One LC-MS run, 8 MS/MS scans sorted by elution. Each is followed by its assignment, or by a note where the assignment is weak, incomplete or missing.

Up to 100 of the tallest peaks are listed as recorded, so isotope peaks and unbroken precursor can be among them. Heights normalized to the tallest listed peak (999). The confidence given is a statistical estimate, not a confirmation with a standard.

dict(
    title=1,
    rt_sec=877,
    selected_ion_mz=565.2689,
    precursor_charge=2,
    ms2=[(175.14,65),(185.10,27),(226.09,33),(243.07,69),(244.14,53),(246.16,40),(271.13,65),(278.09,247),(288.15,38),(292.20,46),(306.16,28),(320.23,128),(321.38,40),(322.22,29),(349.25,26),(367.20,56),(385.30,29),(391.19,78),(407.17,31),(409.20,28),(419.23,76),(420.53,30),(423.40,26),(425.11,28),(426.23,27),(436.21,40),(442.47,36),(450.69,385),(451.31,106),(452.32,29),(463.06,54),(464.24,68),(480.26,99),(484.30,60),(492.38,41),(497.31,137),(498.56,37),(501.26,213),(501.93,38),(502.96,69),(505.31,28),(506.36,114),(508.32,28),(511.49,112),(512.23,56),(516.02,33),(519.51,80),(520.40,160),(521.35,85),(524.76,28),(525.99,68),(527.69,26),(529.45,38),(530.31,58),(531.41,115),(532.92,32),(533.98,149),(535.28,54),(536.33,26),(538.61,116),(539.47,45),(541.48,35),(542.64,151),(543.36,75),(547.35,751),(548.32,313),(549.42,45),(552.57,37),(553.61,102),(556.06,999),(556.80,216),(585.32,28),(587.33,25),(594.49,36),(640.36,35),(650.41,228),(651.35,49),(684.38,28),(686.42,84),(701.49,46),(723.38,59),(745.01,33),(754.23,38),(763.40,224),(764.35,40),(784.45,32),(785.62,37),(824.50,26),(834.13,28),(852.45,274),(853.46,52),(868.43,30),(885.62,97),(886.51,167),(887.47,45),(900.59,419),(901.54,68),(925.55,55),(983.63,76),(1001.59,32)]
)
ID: (+57.02)-ATHINEEMK
Probability: 80%
Could also be: other, probability 20%
Ion assignments: [(278.09, "y2"), (349.25, "b3-H2O"), (367.20, "b3"), (407.17, "y3"), (450.69, "y7²⁺"), (480.26, "b4"), (501.26, "y8²⁺"), (556.06, "precursor-H2O²⁺"), (650.41, "y5"), (651.35, "y5 13C"), (723.38, "b6"), (763.40, "y6"), (764.35, "y6 13C"), (852.45, "b7"), (853.46, "b7 13C"), (900.59, "y7"), (901.54, "y7 13C"), (1001.59, "y8")]

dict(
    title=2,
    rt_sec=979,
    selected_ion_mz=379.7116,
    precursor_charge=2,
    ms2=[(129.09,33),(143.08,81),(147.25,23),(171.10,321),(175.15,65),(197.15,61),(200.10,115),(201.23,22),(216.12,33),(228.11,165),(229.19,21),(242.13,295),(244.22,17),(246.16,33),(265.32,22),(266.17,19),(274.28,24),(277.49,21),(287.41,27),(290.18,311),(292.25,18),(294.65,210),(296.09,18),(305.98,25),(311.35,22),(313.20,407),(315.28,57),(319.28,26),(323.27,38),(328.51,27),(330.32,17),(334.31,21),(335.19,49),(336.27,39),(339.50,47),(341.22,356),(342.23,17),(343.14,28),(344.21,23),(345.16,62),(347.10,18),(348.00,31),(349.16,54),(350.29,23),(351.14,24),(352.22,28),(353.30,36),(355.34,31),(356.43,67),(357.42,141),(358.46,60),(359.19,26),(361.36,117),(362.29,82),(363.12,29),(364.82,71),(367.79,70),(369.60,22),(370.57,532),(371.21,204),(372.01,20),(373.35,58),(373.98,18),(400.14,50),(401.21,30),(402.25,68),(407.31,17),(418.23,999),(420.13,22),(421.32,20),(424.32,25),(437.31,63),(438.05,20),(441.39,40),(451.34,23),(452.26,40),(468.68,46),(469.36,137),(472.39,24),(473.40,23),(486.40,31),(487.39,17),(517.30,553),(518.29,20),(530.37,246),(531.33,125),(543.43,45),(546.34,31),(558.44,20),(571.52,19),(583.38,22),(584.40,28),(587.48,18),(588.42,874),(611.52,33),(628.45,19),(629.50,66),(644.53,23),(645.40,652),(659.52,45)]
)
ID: LGAVQN(+0.98)R
Probability: 99%
Ion assignments: [(143.08, "a2"), (171.10, "b2"), (175.15, "y1"), (242.13, "b3"), (290.18, "y2"), (294.65, "y5²⁺"), (341.22, "b4"), (370.57, "precursor-H2O²⁺"), (418.23, "y3"), (451.34, "b5-H2O"), (452.26, "b5-NH3"), (469.36, "b5"), (517.30, "y4"), (518.29, "y4 13C"), (584.40, "b6"), (588.42, "y5"), (645.40, "y6")]

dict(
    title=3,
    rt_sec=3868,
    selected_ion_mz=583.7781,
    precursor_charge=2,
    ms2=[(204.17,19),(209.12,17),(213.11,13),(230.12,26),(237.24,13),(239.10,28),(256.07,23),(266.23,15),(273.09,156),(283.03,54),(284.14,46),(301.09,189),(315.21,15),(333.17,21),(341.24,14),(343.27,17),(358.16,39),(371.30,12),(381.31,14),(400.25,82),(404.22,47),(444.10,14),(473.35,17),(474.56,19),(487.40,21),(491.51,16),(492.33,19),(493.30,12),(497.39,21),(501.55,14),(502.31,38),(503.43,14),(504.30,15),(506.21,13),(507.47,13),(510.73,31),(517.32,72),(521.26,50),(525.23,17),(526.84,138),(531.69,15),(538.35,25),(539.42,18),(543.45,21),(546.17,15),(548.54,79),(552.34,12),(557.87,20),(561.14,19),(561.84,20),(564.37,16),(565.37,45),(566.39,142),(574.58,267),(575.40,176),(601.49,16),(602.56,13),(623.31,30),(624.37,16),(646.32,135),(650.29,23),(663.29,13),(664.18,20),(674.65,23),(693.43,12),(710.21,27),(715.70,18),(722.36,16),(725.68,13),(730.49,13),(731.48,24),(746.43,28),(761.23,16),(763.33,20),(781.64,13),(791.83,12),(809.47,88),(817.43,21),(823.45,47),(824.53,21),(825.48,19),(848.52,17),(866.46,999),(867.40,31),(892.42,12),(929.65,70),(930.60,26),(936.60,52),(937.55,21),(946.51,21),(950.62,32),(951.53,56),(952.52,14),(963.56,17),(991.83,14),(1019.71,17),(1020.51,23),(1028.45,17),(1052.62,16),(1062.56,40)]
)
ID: NWGYELAE(+57.02)K
Probability: 60%
Could also be: NWGYELAEK(+57.02), probability 15%; other, probability 25%
Same sequence; the site is what is uncertain.
Ion assignments (best match): [(273.09, "a2"), (301.09, "b2"), (333.17, "y2"), (358.16, "b3"), (404.22, "y3"), (517.32, "y4"), (521.26, "b4"), (526.84, "y8²⁺"), (574.58, "precursor-H2O²⁺"), (646.32, "y5"), (650.29, "b5"), (763.33, "b6"), (809.47, "y6"), (817.43, "b7-NH3"), (866.46, "y7"), (867.40, "y7 13C"), (1020.51, "b8")]

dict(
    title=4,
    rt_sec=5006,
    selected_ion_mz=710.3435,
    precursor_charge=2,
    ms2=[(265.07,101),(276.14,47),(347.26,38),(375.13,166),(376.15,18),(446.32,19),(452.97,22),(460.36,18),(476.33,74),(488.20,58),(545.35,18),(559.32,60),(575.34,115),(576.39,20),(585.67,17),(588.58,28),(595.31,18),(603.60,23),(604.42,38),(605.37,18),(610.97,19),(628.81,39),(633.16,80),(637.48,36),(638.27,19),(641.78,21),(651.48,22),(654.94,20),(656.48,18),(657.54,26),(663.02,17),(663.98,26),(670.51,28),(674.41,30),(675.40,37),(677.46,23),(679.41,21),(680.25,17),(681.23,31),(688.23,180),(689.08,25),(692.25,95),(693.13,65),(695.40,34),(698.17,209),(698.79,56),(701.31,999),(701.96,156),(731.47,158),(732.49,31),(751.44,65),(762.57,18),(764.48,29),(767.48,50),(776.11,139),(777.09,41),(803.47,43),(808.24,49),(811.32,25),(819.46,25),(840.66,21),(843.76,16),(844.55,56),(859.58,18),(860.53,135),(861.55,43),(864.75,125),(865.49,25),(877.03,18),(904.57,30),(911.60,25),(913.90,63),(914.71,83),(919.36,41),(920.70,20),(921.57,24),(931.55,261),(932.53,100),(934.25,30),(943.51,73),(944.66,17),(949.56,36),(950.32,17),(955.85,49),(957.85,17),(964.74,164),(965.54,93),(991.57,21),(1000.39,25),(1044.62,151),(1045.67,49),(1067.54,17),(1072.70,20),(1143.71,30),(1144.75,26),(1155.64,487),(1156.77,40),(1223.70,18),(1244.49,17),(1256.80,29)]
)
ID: C(+57.02)DVIAEGVVEATR with an M+1 precursor
Probability: 90%
Ion assignments: [(375.13, "b3"), (376.15, "b3 13C"), (476.33, "y4"), (488.20, "b4"), (559.32, "b5"), (575.34, "y5"), (576.39, "y5 13C"), (674.41, "y6"), (688.23, "b6"), (689.08, "b6 13C"), (701.31, "precursor-H2O²⁺"), (731.47, "y7"), (732.49, "y7 13C"), (844.55, "b8"), (860.53, "y8"), (861.55, "y8 13C"), (931.55, "y9"), (932.53, "y9 13C"), (943.51, "b9"), (944.66, "b9 13C"), (1044.62, "y10"), (1045.67, "y10 13C"), (1072.70, "b10")]

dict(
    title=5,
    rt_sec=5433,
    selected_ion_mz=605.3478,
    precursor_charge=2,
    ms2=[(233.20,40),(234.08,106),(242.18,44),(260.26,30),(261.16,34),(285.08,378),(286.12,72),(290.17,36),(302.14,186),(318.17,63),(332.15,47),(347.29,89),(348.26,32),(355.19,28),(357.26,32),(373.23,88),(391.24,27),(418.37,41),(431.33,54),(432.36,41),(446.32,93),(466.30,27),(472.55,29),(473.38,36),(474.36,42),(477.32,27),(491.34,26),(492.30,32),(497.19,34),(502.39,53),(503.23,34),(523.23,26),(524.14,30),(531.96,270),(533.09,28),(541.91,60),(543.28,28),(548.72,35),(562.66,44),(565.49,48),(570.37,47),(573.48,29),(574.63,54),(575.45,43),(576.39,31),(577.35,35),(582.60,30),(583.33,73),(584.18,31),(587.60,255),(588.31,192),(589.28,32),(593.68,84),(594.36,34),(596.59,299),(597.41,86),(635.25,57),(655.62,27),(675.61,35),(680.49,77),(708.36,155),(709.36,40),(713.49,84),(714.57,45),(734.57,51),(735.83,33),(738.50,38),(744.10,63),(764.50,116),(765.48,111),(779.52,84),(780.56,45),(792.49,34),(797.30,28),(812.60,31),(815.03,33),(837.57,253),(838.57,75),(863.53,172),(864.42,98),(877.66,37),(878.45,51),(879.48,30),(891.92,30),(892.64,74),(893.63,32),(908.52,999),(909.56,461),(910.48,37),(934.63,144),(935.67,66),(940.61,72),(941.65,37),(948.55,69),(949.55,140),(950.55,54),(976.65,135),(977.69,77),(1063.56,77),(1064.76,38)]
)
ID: (+26.02)-FKAEVYVLSK
Probability: 65%
Could also be: other, probability 35%
Ion assignments: [(234.08, "y2"), (285.08, "b2-NH3"), (302.14, "b2"), (347.29, "y3"), (355.19, "b3-H2O"), (373.23, "b3"), (446.32, "y4"), (474.36, "a4"), (502.39, "b4"), (583.33, "b5-H2O"), (584.18, "b5-H2O 13C"), (596.59, "precursor-H2O²⁺"), (708.36, "y6"), (709.36, "y6 13C"), (764.50, "b6"), (837.57, "y7"), (838.57, "y7 13C"), (863.53, "b7"), (864.42, "b7 13C"), (908.52, "y8"), (909.56, "y8 13C"), (976.65, "b8"), (977.69, "b8 13C"), (1063.56, "b9")]

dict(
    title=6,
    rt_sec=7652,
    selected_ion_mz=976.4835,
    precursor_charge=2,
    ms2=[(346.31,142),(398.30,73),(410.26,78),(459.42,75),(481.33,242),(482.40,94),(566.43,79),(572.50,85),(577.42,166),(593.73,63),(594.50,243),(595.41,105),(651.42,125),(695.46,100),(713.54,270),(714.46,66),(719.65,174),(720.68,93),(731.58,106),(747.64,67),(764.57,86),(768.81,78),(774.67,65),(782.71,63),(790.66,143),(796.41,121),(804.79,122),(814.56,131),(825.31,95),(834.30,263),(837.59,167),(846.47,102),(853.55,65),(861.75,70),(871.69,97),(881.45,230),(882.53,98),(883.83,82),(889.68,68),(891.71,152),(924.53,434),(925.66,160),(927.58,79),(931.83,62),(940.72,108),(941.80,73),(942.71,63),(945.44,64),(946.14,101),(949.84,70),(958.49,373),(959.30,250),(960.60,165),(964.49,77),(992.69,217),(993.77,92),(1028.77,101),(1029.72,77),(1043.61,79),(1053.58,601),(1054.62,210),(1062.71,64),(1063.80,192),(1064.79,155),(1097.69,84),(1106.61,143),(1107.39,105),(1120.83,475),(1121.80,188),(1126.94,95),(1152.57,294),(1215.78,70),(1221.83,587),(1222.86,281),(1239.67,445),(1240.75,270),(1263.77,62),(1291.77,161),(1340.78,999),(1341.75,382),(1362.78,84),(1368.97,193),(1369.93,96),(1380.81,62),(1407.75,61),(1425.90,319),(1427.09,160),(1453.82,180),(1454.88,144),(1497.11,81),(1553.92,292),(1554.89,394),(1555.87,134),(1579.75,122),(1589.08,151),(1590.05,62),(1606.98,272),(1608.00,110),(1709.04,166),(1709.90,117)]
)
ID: (+57.02)-LGGLTITSVESWYDEPK
Probability: 45%
Could also be: other, probability 55%
Ion assignments: [(398.30, "b4"), (481.33, "b5-H2O"), (482.40, "b5-H2O 13C"), (594.50, "b6-H2O"), (595.41, "b6-H2O 13C"), (651.42, "y5"), (695.46, "b7-H2O"), (713.54, "b7"), (714.46, "b7 13C"), (837.59, "y6"), (891.71, "y16²⁺"), (924.53, "y7"), (925.66, "y7 13C"), (1028.77, "b10"), (1029.72, "b10 13C"), (1053.58, "y8"), (1054.62, "y8 13C"), (1097.69, "b11-H2O"), (1152.57, "y9"), (1239.67, "y10"), (1240.75, "y10 13C"), (1340.78, "y11"), (1341.75, "y11 13C"), (1453.82, "y12"), (1454.88, "y12 13C"), (1554.89, "y13"), (1555.87, "y13 13C"), (1579.75, "b14"), (1709.04, "b15"), (1709.90, "b15 13C")]

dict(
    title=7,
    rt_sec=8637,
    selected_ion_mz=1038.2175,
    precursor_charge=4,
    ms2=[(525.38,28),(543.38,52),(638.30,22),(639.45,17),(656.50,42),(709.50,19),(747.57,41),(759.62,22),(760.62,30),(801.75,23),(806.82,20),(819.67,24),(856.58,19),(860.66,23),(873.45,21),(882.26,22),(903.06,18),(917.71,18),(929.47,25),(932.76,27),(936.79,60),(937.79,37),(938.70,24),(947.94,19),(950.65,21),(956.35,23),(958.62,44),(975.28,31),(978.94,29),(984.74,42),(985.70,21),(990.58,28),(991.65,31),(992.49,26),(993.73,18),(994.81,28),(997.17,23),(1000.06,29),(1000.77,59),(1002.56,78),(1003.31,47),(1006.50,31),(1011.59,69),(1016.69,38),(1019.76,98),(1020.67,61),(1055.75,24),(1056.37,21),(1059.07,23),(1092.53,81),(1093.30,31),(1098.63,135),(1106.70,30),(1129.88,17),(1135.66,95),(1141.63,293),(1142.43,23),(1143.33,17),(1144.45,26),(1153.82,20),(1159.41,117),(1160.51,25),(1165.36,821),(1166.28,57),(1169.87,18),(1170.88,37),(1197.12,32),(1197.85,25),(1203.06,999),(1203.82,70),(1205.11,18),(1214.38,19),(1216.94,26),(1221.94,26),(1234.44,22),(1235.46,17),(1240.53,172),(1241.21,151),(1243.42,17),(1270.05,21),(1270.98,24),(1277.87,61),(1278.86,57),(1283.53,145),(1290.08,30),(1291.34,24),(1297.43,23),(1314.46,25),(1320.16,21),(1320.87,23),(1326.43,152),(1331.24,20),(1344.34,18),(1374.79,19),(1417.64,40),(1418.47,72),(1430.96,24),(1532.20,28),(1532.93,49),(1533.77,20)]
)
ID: TAEQILAEQC(+57.02)AVYDESPEDHKDWYYDMLNMLQNK with an M+2 precursor
Probability: 98%
Ion assignments: [(543.38, "b5"), (656.50, "b6"), (991.65, "y8"), (1092.53, "y26-H2O³⁺ or y26-NH3³⁺"), (1098.63, "y26³⁺"), (1141.63, "y27³⁺"), (1240.53, "y30³⁺"), (1417.64, "y22²⁺")]

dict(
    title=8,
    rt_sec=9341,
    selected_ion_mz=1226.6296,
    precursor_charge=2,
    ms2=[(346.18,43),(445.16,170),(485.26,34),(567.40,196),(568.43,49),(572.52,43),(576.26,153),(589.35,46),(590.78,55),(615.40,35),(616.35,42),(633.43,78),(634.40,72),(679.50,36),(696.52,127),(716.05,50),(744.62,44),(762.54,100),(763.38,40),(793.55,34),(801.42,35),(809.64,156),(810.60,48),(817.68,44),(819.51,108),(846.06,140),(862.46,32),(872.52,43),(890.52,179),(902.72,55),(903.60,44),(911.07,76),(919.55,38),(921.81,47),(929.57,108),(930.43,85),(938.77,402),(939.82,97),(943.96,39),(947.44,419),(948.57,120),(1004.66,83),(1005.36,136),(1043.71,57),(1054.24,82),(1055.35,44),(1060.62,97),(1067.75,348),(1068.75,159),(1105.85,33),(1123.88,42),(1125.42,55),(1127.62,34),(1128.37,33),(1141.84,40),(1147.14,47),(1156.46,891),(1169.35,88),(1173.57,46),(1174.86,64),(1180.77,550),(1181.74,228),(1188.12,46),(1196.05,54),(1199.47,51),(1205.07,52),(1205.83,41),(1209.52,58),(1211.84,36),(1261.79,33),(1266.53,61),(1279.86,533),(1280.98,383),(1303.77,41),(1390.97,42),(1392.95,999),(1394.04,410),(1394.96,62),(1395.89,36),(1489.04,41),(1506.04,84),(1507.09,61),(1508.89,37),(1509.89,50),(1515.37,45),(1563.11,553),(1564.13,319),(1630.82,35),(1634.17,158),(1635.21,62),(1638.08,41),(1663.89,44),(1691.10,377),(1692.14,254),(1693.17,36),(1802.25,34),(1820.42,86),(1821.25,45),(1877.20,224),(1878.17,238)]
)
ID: (+26.02)-DGFVMGEGAGIIVLEELEHALAR
Probability: 70%
Could also be: other, probability 30%
Ion assignments: [(346.18, "b3"), (445.16, "b4"), (567.40, "y5"), (568.43, "y5 13C"), (576.26, "b5"), (615.40, "b6-H2O"), (633.43, "b6"), (679.50, "y6-NH3"), (696.52, "y6"), (762.54, "b7"), (763.38, "b7 13C"), (801.42, "b8-H2O"), (809.64, "y7"), (810.60, "y7 13C"), (817.68, "y15²⁺"), (819.51, "b8"), (846.06, "y16²⁺"), (862.46, "a9"), (872.52, "b9-H2O"), (890.52, "b9"), (919.55, "a10"), (929.57, "b10-H2O"), (938.77, "y8"), (939.82, "y8 13C"), (947.44, "b10"), (948.57, "b10 13C"), (1004.66, "y19²⁺"), (1054.24, "y20²⁺"), (1060.62, "b11"), (1067.75, "y9"), (1068.75, "y9 13C"), (1156.46, "y22²⁺"), (1173.57, "b12"), (1180.77, "y10"), (1181.74, "y10 13C"), (1261.79, "y11-H2O"), (1279.86, "y11"), (1280.98, "y11 13C"), (1392.95, "y12"), (1394.04, "y12 13C"), (1489.04, "y13-NH3"), (1506.04, "y13"), (1507.09, "y13 13C"), (1563.11, "y14"), (1564.13, "y14 13C"), (1634.17, "y15"), (1635.21, "y15 13C"), (1691.10, "y16"), (1692.14, "y16 13C"), (1802.25, "y17-H2O"), (1820.42, "y17"), (1821.25, "y17 13C"), (1877.20, "y18"), (1878.17, "y18 13C")]

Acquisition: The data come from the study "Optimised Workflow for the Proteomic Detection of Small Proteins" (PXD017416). Source species: Bacillus subtilis subsp. subtilis str. 168. Recorded for this sample: strain: 168 trp+; material: cells; extract: trypsin digest; method: LTQ Orbitrap Elite, CID. The protease used was trypsin. Fragmentation used: CID. Fragment masses are of low resolution, good to about 0.5 m/z.